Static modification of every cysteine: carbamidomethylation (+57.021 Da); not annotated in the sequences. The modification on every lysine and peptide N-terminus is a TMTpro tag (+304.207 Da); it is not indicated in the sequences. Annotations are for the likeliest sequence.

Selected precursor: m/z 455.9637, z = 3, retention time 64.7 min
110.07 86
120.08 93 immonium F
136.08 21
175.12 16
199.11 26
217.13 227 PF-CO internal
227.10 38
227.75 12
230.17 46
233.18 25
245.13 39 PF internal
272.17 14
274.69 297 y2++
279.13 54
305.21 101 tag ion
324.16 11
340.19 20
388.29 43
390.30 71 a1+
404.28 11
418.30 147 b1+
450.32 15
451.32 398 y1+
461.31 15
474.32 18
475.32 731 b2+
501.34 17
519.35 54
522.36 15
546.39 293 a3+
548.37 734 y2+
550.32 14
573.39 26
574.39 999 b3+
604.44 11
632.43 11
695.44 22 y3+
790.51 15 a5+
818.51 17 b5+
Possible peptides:
  IGVPFPK 0.99
Modified residues: only the fixed ones
Calculated mass: 1364.8677 Da
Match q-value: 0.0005
Neutral mass: 1364.869 Da
Residues the ladder does not order: none

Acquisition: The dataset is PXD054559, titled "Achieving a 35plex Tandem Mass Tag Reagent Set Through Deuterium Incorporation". Sample organism: Homo sapiens. Experimental condition: material: cells. For digestion, trypsin was used. The experiment used HCD for fragmentation.